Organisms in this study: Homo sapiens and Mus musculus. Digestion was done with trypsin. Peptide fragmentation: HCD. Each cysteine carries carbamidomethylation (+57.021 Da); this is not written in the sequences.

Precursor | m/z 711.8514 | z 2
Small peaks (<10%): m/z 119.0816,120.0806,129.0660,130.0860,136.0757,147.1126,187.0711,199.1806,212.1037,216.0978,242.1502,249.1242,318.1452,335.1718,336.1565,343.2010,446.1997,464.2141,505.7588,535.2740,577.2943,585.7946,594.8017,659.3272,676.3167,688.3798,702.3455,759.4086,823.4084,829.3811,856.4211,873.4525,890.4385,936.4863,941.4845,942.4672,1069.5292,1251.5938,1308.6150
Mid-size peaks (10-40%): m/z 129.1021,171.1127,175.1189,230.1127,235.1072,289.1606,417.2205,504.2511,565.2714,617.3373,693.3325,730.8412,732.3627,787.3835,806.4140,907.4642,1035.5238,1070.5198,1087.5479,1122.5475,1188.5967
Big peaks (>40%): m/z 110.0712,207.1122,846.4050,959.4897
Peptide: SFTQLNDLSGAGGR [very strong]
Calculated monoisotopic mass: 1421.6899 Da; Bond coverage: 10 of 13; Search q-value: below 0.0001; Taxon: Mus musculus; Residues whose order the peaks leave open: S1-F2, G10-A11
Fragment ions:
  120.0806 immonium F
  129.0660 int GA
  175.1189 y1+
  207.1122 a2+
  212.1037 int TQ-H2O
  216.0978 int SGA
  230.1127 int TQ
  235.1072 b2+
  242.1502 int QL
  249.1242 int FT
  289.1606 y3+
  318.1452 b3-H2O+
  336.1565 b3+
  417.2205 y5+
  446.1997 b4-H2O+
  464.2141 b4+
  504.2511 y6+
  535.2740 y11-H2O++
  577.2943 b5+
  585.7946 y12-H2O++
  594.8017 y12++
  617.3373 y7+
  659.3272 y13-H2O++
  732.3627 y8+
  829.3811 y9-NH3+
  846.4050 y9+
  941.4845 y10-H2O+
  942.4672 y10-NH3+
  959.4897 y10+
  1069.5292 y11-H2O+
  1070.5198 y11-NH3+
  1087.5479 y11+
  1188.5967 y12+